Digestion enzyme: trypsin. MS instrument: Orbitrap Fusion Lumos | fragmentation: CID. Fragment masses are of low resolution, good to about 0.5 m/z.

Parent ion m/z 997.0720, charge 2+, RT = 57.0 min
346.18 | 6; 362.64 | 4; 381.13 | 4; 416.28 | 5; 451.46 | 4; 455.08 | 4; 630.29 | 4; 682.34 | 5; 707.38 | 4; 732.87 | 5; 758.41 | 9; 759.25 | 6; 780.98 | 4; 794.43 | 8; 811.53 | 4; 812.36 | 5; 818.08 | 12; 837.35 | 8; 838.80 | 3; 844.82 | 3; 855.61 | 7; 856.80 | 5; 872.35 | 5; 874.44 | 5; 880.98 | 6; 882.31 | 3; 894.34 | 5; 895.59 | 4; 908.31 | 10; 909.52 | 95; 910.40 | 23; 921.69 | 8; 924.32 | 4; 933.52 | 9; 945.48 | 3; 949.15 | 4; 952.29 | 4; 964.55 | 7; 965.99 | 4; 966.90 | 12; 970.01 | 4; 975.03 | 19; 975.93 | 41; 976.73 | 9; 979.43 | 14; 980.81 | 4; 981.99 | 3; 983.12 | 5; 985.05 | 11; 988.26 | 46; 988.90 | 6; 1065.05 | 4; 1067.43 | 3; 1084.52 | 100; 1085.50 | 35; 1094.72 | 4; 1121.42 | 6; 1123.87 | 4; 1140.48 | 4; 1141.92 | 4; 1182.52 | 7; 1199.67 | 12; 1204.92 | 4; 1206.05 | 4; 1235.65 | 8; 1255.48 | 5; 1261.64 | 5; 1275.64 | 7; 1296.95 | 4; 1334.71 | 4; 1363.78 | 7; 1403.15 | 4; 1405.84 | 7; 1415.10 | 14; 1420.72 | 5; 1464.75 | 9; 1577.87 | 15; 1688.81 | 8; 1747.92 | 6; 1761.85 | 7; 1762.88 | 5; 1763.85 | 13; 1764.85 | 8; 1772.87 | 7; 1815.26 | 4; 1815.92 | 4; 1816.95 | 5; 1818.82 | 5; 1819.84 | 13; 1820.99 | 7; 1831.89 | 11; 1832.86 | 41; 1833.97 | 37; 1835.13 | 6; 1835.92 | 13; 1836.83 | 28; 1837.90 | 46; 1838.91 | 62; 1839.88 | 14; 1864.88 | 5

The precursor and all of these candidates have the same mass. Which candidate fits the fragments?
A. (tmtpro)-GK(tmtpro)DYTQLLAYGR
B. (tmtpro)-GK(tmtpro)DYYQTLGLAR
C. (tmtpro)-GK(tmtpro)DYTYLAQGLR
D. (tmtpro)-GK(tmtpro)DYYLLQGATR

B, namely (tmtpro)-GK(tmtpro)DYYQTLGLAR. Matched b and y ions: 10 for A, 19 for B, 8 for C and 10 for D.

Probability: 0.99
Peak annotations: 416.28 = y_4 | 630.29 = y_6 | 758.41 = y_7 | 759.25 = y_7 isotope | 794.43 = b_2 | 818.08 = b_9++ | 909.52 = b_3 | 910.40 = b_3 isotope | 988.26 = prec-H2O++ | 1067.43 = y_9-NH3 | 1084.52 = y_9 | 1085.50 = y_9 isotope | 1182.52 = y_10-NH3 | 1199.67 = y_10 | 1235.65 = b_5 | 1363.78 = b_6 | 1464.75 = b_7 | 1577.87 = b_8 | 1747.92 = b_10